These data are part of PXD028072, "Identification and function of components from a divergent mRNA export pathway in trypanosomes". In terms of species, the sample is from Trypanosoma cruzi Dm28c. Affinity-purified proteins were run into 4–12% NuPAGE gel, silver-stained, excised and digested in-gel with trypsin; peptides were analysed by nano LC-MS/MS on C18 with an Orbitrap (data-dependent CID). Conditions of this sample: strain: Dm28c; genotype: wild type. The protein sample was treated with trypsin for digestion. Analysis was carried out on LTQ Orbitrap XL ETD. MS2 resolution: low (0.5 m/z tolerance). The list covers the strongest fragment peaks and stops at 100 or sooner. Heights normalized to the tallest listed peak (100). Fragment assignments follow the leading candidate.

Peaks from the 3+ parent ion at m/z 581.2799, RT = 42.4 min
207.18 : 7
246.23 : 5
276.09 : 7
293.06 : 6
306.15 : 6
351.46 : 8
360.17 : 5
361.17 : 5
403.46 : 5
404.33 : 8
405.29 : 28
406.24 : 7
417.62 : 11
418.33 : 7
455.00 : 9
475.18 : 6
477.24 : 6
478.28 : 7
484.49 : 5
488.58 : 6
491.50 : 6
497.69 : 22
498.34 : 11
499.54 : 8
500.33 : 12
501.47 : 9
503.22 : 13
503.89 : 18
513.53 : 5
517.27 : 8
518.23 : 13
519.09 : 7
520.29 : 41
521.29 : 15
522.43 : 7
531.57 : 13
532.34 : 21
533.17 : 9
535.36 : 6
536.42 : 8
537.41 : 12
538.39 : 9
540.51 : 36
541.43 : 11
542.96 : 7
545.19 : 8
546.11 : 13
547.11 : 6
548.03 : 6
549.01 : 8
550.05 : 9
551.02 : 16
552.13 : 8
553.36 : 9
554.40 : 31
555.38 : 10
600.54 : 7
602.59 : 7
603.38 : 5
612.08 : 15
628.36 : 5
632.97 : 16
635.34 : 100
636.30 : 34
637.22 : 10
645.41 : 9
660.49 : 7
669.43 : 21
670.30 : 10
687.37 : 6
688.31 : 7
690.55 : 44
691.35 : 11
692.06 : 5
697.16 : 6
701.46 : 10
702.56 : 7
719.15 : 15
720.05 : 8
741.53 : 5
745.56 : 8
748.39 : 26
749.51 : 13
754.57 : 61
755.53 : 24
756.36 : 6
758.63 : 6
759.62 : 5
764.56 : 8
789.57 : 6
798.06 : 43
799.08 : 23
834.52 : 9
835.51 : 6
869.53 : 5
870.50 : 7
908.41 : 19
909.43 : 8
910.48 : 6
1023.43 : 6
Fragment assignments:
306.15: y2+
405.29: y3+
520.29: y4+
635.34: y5+
748.39: y6+
908.41: y7+
455.00: y7++
1023.43: y8+
632.97: y10++
690.55: y11++
754.57: y12++
798.06: y13++
478.28: b4+
834.52: b7+
417.62: b7++
554.40: b9++
612.08: b10++
669.43: b11++
719.15: b12++
745.56: y12-H2O++
701.46: b6-H2O+
207.18: a2+
503.22: y4-NH3+ or y8-H2O++
406.24: y3+ 13C
521.29: y4+ 13C
636.30: y5+ 13C
749.51: y6+ 13C
835.51: b7+ 13C
909.43: y7+ 13C
Putative IDs: {"FSKDKIDC[+57.0215]IDDVMR": "firm, 99%"}
Modifications: carbamidomethylation on C8
Formula: C73H120N20O25S2
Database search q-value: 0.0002
Protein match: C2 domain-containing protein (TCDM_11424, V5B4V3)
Residues: 520-533
Taxon: Trypanosoma cruzi
Observed mass: 1740.818 Da